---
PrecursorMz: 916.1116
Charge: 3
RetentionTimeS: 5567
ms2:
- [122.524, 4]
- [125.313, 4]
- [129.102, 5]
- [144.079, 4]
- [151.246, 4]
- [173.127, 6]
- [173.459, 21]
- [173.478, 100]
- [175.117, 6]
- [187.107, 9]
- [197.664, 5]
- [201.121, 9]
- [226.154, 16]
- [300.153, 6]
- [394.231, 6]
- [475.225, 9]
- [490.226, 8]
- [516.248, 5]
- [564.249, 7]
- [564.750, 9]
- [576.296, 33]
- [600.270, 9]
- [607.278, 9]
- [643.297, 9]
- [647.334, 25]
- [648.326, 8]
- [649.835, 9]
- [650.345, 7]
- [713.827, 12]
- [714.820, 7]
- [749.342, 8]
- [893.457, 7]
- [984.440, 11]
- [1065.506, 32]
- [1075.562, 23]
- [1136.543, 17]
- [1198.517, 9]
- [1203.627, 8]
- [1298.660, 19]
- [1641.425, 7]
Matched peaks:
- y6, 576.296
- y7 +A, 647.334
- y9 +FV, 893.457
- y11 +GD, 1065.506
- y12 +A, 1136.543
- b10++, 564.249
- b11 +A, 1198.517
- b13++ +LD, 713.827
- b14++ +A, 749.342
- y1-H2O, 129.102
- a2, 187.107
- int. DLA, 300.153
- b10++ 13C, 564.750
Matches:
1) DVPKPSDC[Carbamidomethyl]DLALDALAGDFVAPSSASK [fairly confident]
Calculated mass: 2745.3167 Da
Matched intensity: 35%
Backbone bonds with an ion: 9 of 26
Source protein: Calpastatin (ROHU_029363, A0A498LJR2)
Organism: Labeo rohita
Neutral mass: 2745.313 Da
Residues the ladder does not order: D1-L10, L12-D13, G17-D18, F19-V20, P22-K27

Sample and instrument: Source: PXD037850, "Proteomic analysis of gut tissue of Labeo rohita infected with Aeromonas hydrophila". Organism(s): Labeo rohita. Conditions of this sample: material: intestine tissue; treatment: vehicle (PBS injection); time: 48 hours post infection. Digested with trypsin. The measurements used Orbitrap Fusion as the mass spectrometer and HCD for fragmentation.